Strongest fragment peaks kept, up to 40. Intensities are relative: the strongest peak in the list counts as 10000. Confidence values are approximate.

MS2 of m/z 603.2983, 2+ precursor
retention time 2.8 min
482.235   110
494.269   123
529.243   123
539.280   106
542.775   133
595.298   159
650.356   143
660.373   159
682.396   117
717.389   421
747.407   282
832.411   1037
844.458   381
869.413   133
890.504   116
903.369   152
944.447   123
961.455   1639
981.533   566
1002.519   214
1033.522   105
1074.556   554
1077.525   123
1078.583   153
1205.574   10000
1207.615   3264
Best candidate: MIEDGELDKR
ID confidence: 99%
Modifications: none
Elemental formula: C49H84N14O19S
Precursor mass error: +5.2 ppm
Protein: Xylose isomerase (xylA, Q7A9X4)
Residues: 373-382
Observed mass: 1204.582 Da
Stretches of unproven order: E6-D8, K9-R10
Interpreted peaks: y5 at 660.373, y6 at 717.389, y7 at 832.411, b8 at 903.369, y8-NH3 at 944.447, y8 at 961.455, y9 at 1074.556, p at 1205.574

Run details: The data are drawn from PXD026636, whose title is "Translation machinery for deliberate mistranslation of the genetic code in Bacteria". The sample is from Escherichia coli. Recorded for this sample: material: affinity-purified GFP-mCherry reporter protein; extract: trypsin and chymotrypsin digest. Protease for the digest: trypsin. Instrument | timsTOF Pro.